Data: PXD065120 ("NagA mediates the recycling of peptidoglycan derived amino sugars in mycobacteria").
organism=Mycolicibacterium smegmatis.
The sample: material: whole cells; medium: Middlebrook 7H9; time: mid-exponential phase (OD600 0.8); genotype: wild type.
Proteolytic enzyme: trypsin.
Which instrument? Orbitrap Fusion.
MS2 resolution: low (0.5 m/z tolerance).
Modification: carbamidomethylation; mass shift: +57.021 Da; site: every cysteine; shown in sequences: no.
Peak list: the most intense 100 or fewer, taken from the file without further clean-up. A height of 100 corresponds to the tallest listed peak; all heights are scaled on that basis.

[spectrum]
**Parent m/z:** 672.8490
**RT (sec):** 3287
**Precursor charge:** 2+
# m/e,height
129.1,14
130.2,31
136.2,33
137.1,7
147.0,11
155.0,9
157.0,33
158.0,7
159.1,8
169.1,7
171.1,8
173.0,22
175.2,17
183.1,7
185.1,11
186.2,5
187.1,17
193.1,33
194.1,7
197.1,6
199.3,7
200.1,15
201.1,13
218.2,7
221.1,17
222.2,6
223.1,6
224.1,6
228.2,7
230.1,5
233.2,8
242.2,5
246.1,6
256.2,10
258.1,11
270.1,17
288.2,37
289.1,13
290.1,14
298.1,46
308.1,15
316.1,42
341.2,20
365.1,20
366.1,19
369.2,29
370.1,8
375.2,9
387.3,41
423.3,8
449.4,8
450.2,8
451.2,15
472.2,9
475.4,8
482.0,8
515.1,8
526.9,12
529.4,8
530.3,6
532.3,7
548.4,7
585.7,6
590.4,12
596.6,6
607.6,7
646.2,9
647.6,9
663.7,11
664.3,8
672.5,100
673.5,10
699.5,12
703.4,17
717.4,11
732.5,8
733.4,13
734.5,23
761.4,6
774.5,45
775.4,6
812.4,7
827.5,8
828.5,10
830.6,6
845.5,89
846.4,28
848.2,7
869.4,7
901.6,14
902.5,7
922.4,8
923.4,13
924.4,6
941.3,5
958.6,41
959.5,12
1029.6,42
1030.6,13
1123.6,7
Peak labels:
475.4 → y4
590.4 → y5
703.4 → y6
774.5 → y7
845.5 → y8
423.3 → y8(2+)
958.6 → y9
1029.6 → y10
316.1 → b2
387.3 → b3
129.1 → y1-H2O
130.2 → y1-NH3
827.5 → y8-H2O
828.5 → y8-NH3
298.1 → b2-H2O
369.2 → b3-H2O
288.2 → a2
472.2 → a4
159.1 → W immonium
370.1 → b3-H2O M+1
775.4 → y7 M+1
846.4 → y8 M+1
959.5 → y9 M+1
1030.6 → y10 M+1
Peptide: EWAIAALDRGDK
P(correct): 0.99
Modified residues: none
Molecular formula: C59H93N17O19
Explained intensity: 40%
Backbone bonds with an ion: 7 of 11
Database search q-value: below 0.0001
Protein: Short chain dehydrogenase (MSMEG_1114, A0QRH0)
Species: Mycolicibacterium smegmatis
Precursor neutral mass: 1343.683 Da
Order not fixed by the main ion series: E1-W2, R9-K12